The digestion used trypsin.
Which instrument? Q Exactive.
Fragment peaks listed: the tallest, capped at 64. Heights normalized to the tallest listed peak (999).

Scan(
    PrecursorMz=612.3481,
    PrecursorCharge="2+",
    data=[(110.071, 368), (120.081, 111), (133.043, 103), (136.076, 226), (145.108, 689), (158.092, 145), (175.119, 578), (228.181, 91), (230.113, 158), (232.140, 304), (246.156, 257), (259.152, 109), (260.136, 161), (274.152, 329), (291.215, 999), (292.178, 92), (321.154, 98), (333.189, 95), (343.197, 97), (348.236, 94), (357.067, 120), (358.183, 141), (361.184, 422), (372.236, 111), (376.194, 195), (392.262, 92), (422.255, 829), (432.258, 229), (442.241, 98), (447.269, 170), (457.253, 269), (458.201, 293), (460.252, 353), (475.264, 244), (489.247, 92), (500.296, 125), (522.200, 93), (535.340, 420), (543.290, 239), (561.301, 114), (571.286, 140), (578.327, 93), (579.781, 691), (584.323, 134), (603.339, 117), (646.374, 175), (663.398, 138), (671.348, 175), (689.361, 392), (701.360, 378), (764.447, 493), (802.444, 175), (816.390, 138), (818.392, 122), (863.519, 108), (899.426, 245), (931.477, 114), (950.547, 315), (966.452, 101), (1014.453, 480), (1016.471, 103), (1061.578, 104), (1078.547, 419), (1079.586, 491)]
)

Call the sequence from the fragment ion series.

Precursor record: m/z 612.3481 | charge 2+ | neutral mass 1222.682 Da.

y ions in order from the C-terminus, measured from water plus a proton (19.018):
y1 291.215: +272.197 = K(+144.10)
y2 422.255: +131.040 = M
y3 535.340: +113.085 = L/I
y4 663.398: +128.058 = Q
y5 764.447: +101.049 = T
y6 863.519: +99.072 = V
y7 950.547: +87.028 = S
Interval from the last y ion to the full peptide (MH+): 273.14 = E with the terminal +144.10

Stepping through the b ions from the N-terminus, beginning from a proton (1.007):
b1 274.152: +273.145 = E with the terminal +144.10
b2 361.184: +87.032 = S
b3 460.252: +99.068 = V
b4 561.301: +101.049 = T
b5 689.361: +128.060 = Q
b6 802.444: +113.083 = L/I
Final b -> MH+ less water: 403.23 = a gap, perhaps K(+144.10) + M

Peptide: [+144.1021]-ESVTQIMK[+144.1021] | calculated mass: 1222.683 Da. The mass differences alone cannot distinguish L from I.

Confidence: high
What each peak is: 145.108 (intact tag), 230.113 (internal-TQ), 246.156 (a1), 274.152 (b1), 291.215 (y1), 333.189 (a2), 343.197 (internal-TQI), 361.184 (b2), 422.255 (y2), 432.258 (y6(2+)), 442.241 (b3-H2O), 460.252 (b3), 535.340 (y3), 543.290 (b4-H2O), 561.301 (b4), 603.339 (precursor-H2O(2+)), 646.374 (y4-NH3), 663.398 (y4), 671.348 (b5-H2O), 689.361 (b5), 764.447 (y5), 802.444 (b6), 863.519 (y6), 950.547 (y7)